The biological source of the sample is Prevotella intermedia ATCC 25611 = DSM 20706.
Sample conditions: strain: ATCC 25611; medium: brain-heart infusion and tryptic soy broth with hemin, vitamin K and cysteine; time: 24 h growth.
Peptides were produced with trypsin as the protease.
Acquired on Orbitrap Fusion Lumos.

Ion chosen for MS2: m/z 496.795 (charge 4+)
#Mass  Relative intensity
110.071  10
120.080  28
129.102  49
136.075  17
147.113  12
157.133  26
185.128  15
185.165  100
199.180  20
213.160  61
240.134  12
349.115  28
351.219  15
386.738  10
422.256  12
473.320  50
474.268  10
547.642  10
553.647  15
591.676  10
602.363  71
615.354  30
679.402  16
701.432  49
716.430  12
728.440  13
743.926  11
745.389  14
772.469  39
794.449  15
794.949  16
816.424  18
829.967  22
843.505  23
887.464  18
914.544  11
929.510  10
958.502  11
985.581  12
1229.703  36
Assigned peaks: y1+ +K at 147.113 | y4+ +GIR at 473.320 | y5+ +E at 602.363 | y6+ +V at 701.432 | y6++ at 351.219 | y7+ +A at 772.469 | y7++ at 386.738 | y8+ +A at 843.505 | y8++ at 422.256 | y9+ +A at 914.544 | y10+ +A at 985.581 | y12+ +PF at 1229.703 | y12++ at 615.354 | y13++ +K at 679.402 | y14++ +E at 743.926 | y15++ +T at 794.449 | y16++ +A at 829.967 | y16+++ at 553.647 | b2+ +VL at 213.160 | y1-H2O+ at 129.102 | a2+ at 185.165 | internal-IA-CO at 157.133 | internal-IA at 185.128 | immonium F at 120.080 | y15++ 13C at 794.949
Proposed peptides:
* VLIATEKPFAAAAVEGIRK	99%
Mods: none
Chemical formula: C91H154N24O25
Bond coverage: 14 of 18
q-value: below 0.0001
Order not fixed by the main ion series: V1-L2, P8-F9, G16-R18